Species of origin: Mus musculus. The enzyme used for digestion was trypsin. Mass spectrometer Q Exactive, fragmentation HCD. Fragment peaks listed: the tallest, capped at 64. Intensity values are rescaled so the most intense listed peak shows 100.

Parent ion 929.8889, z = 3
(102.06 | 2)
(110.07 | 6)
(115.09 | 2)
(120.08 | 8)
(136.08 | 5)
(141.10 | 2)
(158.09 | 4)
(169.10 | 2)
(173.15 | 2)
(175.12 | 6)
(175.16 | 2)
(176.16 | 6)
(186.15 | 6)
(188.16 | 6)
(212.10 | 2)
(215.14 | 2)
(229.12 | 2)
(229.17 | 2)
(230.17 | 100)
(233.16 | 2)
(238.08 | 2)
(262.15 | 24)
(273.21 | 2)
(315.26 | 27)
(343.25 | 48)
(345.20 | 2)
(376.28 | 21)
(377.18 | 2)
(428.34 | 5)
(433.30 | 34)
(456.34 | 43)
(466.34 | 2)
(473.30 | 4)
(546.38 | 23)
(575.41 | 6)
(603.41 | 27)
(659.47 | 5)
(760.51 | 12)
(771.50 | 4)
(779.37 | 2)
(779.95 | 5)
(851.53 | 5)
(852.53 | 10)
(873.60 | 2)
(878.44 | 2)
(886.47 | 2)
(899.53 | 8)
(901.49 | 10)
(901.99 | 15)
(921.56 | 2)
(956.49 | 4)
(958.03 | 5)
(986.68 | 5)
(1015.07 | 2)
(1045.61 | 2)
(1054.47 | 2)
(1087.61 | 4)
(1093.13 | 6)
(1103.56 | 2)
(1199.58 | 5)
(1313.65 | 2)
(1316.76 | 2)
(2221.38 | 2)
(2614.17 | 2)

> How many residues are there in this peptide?
The peptide is 19 residues long.

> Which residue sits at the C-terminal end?
Lysine, K.

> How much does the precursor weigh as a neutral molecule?
A neutral mass of 2786.645 Da follows from (m/z − 1.00728) × 3.

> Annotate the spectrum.
376.28 = y1 | 433.30 = y2 | 546.38 = y3 | 659.47 = y4 | 760.51 = y5 | 873.60 = y6 | 986.68 = y7 | 851.53 = y11++ | 1093.13 = y16++ | 343.25 = b1 | 456.34 = b2 | 603.41 = b3 | 771.50 = b5 | 779.95 = b10++ | 901.49 = b12++ | 958.03 = b13++ | 315.26 = a1 | 428.34 = a2 | 575.41 = a3 | 141.10 = internal-PA-CO | 169.10 = internal-PA | 215.14 = internal-IT | 229.12 = internal-DL | 473.30 = internal-DK(tmt) | 102.06 = Imm-E | 120.08 = Imm-F | 230.17 = intact tag | 901.99 = b12++ iso1

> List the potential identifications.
{"(tmt)-IIFPAAEDK(tmt)DQDLITIIGK(tmt)": 0.99}

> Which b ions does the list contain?
b1, b2, b3, b5, b10, b12 and b13.